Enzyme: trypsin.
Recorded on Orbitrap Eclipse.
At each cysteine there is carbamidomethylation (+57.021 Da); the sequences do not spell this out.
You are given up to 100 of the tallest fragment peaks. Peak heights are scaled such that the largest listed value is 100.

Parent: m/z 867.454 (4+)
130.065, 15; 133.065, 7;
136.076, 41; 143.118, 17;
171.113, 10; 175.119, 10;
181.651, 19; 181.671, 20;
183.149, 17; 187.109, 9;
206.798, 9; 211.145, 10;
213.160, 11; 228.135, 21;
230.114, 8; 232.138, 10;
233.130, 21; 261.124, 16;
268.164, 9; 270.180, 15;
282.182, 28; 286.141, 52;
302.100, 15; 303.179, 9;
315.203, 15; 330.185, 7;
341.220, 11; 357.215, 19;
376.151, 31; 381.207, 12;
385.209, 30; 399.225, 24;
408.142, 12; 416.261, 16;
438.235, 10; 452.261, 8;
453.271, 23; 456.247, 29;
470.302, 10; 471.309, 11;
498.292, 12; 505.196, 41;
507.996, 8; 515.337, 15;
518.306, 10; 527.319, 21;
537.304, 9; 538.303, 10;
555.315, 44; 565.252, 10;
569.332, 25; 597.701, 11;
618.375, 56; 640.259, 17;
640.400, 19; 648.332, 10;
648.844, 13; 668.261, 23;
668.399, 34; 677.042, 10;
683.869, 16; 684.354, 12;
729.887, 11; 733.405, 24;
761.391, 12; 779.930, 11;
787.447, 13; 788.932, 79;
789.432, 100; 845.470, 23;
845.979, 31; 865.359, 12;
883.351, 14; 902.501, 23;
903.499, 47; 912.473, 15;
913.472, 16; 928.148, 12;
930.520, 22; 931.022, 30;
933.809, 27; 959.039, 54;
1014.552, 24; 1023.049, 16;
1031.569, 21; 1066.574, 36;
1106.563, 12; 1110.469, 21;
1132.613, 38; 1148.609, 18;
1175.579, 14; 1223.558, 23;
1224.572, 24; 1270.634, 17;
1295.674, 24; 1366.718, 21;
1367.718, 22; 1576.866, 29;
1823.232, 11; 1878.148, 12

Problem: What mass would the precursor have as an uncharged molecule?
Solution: 3465.787 Da. Working: subtract the proton mass 1.00728 from the m/z, then multiply by 4.

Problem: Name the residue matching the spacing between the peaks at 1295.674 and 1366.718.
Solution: The spacing comes out at 71.044. That corresponds to alanine (A), residue mass 71.037.

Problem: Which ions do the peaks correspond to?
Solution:
- 315.203: y3 +PAK
- 471.309: y4 +R
- 618.375: y5 +F
- 206.798: y5+++
- 733.405: y6 +D
- 903.499: y8 +GI
- 452.261: y8++
- 1031.569: y9 +Q
- 1132.613: y10 +T
- 1295.674: y11 +Y
- 648.332: y11++
- 1366.718: y12 +A
- 683.869: y12++
- 456.247: y12+++
- 1576.866: y14 +PI
- 788.932: y14++
- 845.470: y15++ +L
- 930.520: y17++ +GL
- 959.039: y18++ +G
- 1023.049: y19++ +Q
- 1066.574: y20++ +S
- 933.809: y25+++
- 171.113: b2 +VA
- 286.141: b3 +D
- 385.209: b4 +V
- 498.292: b5 +L
- 555.315: b6 +G
- 668.399: b7 +I
- 1014.552: y9-NH3
- 779.930: y14-H2O++
- 537.304: b6-H2O
- 143.118: a2
- 357.215: a4
- 470.302: a5
- 527.319: a6
- 183.149: internal IP-CO
- 211.145: internal IP
- 213.160: internal VL
- 228.135: internal GGL
- 230.114: internal TQ
- 233.130: internal PY-CO
- 261.124: internal PY
- 268.164: internal GIP
- 270.180: internal VLG
- 282.182: internal PIA
- 341.220: internal GGLL
- 376.151: internal PYD
- 399.225: internal ADVL
- 408.142: internal YDE
- 505.196: internal PYDE
- 668.261: internal PYDEY
- 136.076: immonium Y
- 789.432: y14++ isotope
- 845.979: y15++ isotope
- 931.022: y17++ isotope
- 1367.718: y12 isotope

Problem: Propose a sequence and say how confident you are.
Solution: {"VADVLGIPYDEYSQGGLLPIAYTQGIDFRPAK": "99%"}

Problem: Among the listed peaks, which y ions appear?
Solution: y3, y4, y5, y6, y8, y9, y10, y11, y12, y14, y15, y17, y18, y19, y20 and y25.

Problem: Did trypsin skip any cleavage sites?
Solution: Zero.

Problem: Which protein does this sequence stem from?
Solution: Possible oxidoreductase (Rv3368c, O50397), residues 170 to 201.